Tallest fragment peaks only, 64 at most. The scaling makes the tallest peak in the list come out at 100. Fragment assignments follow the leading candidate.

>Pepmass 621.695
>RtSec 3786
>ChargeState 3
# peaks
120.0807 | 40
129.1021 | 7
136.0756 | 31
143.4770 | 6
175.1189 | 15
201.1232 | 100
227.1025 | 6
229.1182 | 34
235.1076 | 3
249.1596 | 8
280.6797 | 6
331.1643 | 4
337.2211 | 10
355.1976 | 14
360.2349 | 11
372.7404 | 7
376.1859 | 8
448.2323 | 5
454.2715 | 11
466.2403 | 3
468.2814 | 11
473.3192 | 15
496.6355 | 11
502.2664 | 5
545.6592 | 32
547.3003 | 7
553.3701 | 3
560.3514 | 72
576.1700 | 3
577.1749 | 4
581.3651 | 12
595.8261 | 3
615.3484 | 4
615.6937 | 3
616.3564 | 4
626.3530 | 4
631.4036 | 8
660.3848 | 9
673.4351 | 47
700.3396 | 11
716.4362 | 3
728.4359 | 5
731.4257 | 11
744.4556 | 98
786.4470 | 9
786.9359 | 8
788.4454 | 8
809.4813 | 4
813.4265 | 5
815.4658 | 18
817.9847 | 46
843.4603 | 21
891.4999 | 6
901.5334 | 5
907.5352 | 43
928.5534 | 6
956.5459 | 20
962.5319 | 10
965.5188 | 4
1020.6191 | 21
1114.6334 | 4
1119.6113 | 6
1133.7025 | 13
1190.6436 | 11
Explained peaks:
ion	m/z
y1 +R	175.12
y2 +K(cam)	360.23
y3 +I	473.32
y4 +S	560.35
y4²⁺	280.68
y5 +L	673.44
y5²⁺	337.22
y6²⁺ +A	372.74
y7 +Y	907.54
y7²⁺	454.27
y8 +I	1020.62
y9 +L	1133.70
y10²⁺ +K	631.40
y12²⁺ +PE	744.46
y12³⁺	496.64
y13²⁺ +F	817.98
y13³⁺	545.66
b2 +DI	229.12
b3 +F	376.19
b7	843.46
b8 +I	956.55
b9 +Y	1119.61
b10 +A	1190.64
b10²⁺	595.83
a2	201.12
a7	815.47
a8	928.55
parent-H2O³⁺	615.69
int PE	227.10
int YA	235.11
int PEK	355.20
int PEKL	468.28
int FPEK	502.27
int PEKLI	581.37
immonium F	120.08
immonium Y	136.08
Rank 1: DIFPEKLIYALSIK(cam)R
How sure: 90%
PTMs: carbamidomethylation on K14 | Chemical formula: C88H143N21O23 | Calculated monoisotopic mass: 1862.0666 Da | Backbone bonds with an ion: 12 of 14 | Neutral mass: 1862.063 Da | Order not fixed by the main ion series: D1-I2, P4-E5

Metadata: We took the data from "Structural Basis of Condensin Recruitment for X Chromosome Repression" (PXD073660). The sample analysed here came from Caenorhabditis elegans. Experimental condition: treatment: BS3 cross-linking; dose: 0.5 mM BS3; extract: in-gel trypsin digest of cross-linked bands. The proteins had been digested by trypsin. The instrument used was Orbitrap Ascend.